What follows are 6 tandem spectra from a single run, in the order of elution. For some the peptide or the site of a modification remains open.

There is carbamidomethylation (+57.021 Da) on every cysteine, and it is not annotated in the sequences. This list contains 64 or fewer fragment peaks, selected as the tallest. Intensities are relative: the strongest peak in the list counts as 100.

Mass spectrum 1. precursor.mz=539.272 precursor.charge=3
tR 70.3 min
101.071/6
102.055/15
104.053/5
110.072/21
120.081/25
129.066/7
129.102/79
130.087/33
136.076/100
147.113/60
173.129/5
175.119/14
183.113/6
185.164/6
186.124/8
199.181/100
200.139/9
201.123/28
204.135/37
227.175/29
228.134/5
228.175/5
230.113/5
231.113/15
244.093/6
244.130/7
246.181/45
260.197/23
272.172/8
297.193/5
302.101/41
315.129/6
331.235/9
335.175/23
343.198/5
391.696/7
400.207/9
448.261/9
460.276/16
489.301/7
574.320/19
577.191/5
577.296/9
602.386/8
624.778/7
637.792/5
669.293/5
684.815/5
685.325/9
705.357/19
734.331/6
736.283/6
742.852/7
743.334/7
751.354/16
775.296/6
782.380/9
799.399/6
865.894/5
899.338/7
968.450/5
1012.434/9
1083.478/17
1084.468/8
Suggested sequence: DDKFDDYLIKDVK picked at isotope +2, high
Fragment assignments: immonium F 120.081; y1-H2O 129.102; y1-NH3 130.087; immonium Y 136.076; y1 147.113; y2 246.181; y3-H2O 343.198; y4 489.301; y5 602.386; b11++ 684.815; b6 736.283; b7 899.338; b8 1012.434

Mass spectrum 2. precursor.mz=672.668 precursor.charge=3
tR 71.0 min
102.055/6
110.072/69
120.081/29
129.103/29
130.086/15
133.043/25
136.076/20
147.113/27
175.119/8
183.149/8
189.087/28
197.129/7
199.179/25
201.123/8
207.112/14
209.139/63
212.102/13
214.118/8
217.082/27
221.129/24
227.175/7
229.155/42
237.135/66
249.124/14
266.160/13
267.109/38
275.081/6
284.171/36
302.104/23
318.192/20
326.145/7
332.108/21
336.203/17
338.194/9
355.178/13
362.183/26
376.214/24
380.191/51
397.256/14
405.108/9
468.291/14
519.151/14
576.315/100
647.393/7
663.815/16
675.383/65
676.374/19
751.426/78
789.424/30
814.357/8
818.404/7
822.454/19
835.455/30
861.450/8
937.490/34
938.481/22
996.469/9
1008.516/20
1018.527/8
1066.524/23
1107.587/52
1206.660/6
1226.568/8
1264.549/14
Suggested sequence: HELPVVNCEDAPWALHK picked at isotope +1, high
Fragment assignments: immonium E 102.055; immonium H 110.072; y1-H2O 129.103; y1-NH3 130.086; immonium C(cam) 133.043; y1 147.113; internal-PV 197.129; internal-VN 214.118; y2-H2O 266.160; b2 267.109; internal-NC 275.081; y2 284.171; b6++ 338.194; internal-APW 355.178; b3-H2O 362.183; y6++ 376.214; b3 380.191; y3 397.256; internal-CED 405.108; y4 468.291; internal-NCED 519.151; b5 576.315; b6 675.383; y6 751.426; b7 789.424; y14++ 818.404; y7 822.454; y8 937.490; y9 1066.524; y10 1226.568; b11 1264.549

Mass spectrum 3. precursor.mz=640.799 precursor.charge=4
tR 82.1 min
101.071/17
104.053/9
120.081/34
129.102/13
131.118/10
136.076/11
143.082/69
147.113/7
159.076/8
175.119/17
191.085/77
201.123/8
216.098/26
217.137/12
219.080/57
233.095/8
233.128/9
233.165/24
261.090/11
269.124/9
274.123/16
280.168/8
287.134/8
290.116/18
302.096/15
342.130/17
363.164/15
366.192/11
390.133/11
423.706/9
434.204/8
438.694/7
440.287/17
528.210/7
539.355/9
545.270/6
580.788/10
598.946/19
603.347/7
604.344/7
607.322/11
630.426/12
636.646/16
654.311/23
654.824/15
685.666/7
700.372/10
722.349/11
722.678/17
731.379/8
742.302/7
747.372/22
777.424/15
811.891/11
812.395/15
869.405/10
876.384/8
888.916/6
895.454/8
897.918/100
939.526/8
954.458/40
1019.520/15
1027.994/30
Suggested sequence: SMASQFLGDESVFAKDDGDEVRR picked at isotope +1, high
Fragment assignments: immonium Q 101.071; immonium M 104.053; immonium F 120.081; internal-AS 159.076; y1 175.119; a2 191.085; internal-SQ 216.098; b2 219.080; internal-ASQ-H2O 269.124; y4++ 280.168; internal-ASQ 287.134; b3 290.116; internal-GDE 302.096; internal-SQF 363.164; y6++ 366.192; y7++ 423.706; internal-ASQF 434.204; y9++ 545.270; y10++ 580.788; y16+++ 598.946; y17+++ 636.646; y11++ 654.311; y18+++ 685.666; y6 731.379; y13++ 747.372; y14++ 811.891; y14++ isotope 812.395; y15++ 869.405; y16-H2O++ 888.916; y16++ 897.918; y17++ 954.458; y18++ 1027.994

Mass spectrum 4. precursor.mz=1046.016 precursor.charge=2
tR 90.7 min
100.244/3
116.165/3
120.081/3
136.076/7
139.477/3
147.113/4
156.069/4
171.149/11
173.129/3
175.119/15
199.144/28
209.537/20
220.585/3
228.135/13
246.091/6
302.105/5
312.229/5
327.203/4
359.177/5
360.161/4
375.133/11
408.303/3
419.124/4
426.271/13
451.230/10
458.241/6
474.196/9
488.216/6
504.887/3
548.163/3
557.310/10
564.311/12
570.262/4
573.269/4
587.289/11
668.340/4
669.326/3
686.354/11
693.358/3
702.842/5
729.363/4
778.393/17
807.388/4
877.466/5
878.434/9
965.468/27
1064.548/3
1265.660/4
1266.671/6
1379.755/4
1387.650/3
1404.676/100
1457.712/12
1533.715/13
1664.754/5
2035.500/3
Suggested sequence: VVLNMEPENVSANEIFER picked at isotope +1, high
Fragment assignments: immonium F 120.081; a2 171.149; y1 175.119; b2 199.144; internal-LN 228.135; internal-NM 246.091; b3 312.229; internal-VLN 327.203; internal-LNM 359.177; internal-NME 375.133; b4 426.271; y3 451.230; internal-VLNM 458.241; internal-LNME 488.216; b5 557.310; y4 564.311; b6-H2O 668.340; b6-NH3 669.326; b6 686.354; y5 693.358; y12++ 702.842; y7 878.434; y8 965.468; y9 1064.548; y12-NH3 1387.650; y12 1404.676; y13 1533.715; y14 1664.754

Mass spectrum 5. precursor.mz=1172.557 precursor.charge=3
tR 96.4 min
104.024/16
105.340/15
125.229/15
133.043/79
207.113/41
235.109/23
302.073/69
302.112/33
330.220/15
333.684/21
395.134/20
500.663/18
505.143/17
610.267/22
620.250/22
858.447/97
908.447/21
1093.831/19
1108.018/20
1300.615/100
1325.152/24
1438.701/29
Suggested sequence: SFCSGVDLTAAESVFKGDVKDPETDPVVQMER picked at isotope +2, low
Fragment assignments: immonium C(cam) 133.043; a2 207.113; b2 235.109; b3 395.134; b6-H2O 620.250; y7 858.447; y11 1300.615; y26++ 1438.701

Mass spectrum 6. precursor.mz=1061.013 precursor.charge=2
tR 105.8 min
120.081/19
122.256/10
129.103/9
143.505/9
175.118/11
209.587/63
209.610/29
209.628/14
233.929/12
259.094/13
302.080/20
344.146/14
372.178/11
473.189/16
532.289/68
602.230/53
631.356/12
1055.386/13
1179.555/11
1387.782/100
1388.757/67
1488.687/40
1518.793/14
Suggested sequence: DDIEEMPNSSSVVLMNVLK picked at isotope +1, low; DDIEEMPN(deam)SSSVVLMNVLK, very low; DDIEEMPNSSSVVLMN(deam)VLK, very low
Deamidation and a 13C precursor both add about 1 Da.
Fragment assignments for the leading candidate: y1-H2O 129.103; b3 344.146; internal-IEE 372.178; b4 473.189; b5 602.230; y13 1387.782; y14 1518.793

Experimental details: The specimen is from Arabidopsis thaliana. Atlas of the proteome and phosphoproteome of 30 tissues of Arabidopsis thaliana Col-0, with protein complex profiling by size-exclusion chromatography in leaf, flower and root, and a seed protein chase experiment with cycloheximide or MG132 over 8 to 24 h. Each sample was deeply fractionated offline, so runs are fractions of samples. The digesting enzyme was trypsin. Fragmentation by HCD; spectra measured on Q Exactive HF.